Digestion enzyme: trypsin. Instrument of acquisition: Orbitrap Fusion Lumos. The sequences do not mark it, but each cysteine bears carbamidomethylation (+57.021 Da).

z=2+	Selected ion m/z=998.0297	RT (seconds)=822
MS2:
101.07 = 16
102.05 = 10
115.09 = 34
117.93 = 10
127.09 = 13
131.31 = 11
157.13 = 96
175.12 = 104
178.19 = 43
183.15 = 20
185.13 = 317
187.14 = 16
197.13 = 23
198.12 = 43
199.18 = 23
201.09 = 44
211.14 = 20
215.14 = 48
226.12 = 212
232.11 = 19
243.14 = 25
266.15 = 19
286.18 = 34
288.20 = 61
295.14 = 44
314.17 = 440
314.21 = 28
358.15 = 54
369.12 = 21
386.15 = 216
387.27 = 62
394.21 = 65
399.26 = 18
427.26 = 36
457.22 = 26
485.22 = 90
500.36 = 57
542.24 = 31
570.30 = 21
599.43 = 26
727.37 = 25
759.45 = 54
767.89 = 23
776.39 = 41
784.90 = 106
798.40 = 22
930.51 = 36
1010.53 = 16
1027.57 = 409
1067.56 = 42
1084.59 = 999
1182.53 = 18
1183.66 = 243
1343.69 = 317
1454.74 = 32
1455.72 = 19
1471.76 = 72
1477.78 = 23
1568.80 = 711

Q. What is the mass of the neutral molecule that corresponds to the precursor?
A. A neutral mass of 1994.045 Da follows from (m/z − 1.00728) × 2.

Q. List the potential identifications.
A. IAELPQCVGPGNCVLVLR
Est. probability: 99%

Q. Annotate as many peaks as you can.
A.
  175.12 y1
  288.20 y2
  387.27 y3
  500.36 y4
  599.43 y5
  759.45 y6
  930.51 y8
  1027.57 y9
  1084.59 y10
  1183.66 y11
  1343.69 y12
  1471.76 y13
  1568.80 y14
  784.90 y14++
  185.13 b2
  314.17 b3
  427.26 b4
  1067.56 y10-NH3
  776.39 y14-NH3++
  157.13 a2
  286.18 a3
  399.26 a4
  183.15 internal LP-CO
  198.12 internal PQ-CO
  201.09 internal AE
  211.14 internal LP
  226.12 internal PQ
  386.15 internal PQC
  485.22 internal PQCV
  542.24 internal PQCVG
  101.07 imm(Q)
  102.05 imm(E)

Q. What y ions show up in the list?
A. y1, y2, y3, y4, y5, y6, y8, y9, y10, y11, y12, y13 and y14.

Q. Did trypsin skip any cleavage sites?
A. It has none.

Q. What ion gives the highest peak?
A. The peak at m/z 1084.59 belongs to y10, i.e. the last 10 residues (GPGNCVLVLR), charge 1+.

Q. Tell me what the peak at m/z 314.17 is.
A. For m/z 314.17, the assignment is b3: the first 3 residues (IAE), charge 1+.